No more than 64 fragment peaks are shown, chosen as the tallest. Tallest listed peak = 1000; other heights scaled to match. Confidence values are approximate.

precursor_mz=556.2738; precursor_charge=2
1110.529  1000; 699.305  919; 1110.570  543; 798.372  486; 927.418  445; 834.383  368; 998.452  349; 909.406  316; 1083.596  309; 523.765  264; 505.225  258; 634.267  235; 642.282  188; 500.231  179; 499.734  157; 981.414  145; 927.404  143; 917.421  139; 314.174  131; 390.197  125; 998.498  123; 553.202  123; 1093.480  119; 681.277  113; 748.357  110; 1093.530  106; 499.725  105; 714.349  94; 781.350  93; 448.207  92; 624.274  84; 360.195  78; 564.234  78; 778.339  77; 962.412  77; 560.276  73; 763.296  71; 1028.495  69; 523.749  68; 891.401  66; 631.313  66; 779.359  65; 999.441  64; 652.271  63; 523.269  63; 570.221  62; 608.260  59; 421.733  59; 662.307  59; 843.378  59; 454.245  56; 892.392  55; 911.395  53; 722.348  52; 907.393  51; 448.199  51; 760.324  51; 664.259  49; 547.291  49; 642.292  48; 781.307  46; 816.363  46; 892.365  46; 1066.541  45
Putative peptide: IAEVGHDNEK
Probability correct: 99%
Mods: none; Precursor mass error: +2.2 ppm; Matched intensity: 40%; Backbone bonds with an ion: 7 of 9; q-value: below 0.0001; Protein match: TonB-dependent receptor (D1632_03045, A0A3M7LE06); Position in protein: 82-91; Observed mass: 1110.533 Da
Marked peaks: 314.174: b3, 390.197: y3, 499.734: y9(2+), 500.231: y9(2+) iso1, 505.225: y4, 624.274: y5-H2O, 642.282: y5, 699.305: y6, 722.348: b7, 781.350: y7-NH3, 798.372: y7, 909.406: y8-H2O, 927.418: y8, 981.414: y9-NH3, 998.452: y9

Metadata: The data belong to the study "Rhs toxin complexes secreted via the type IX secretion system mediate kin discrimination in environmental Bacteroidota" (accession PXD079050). organism=Chryseobacterium nematophagum. Sample conditions: material: culture supernatant (secreted proteins); genotype: wild type; time: overnight culture; extract: TCA precipitation. Digest: trypsin. The mass spectrometer was timsTOF HT.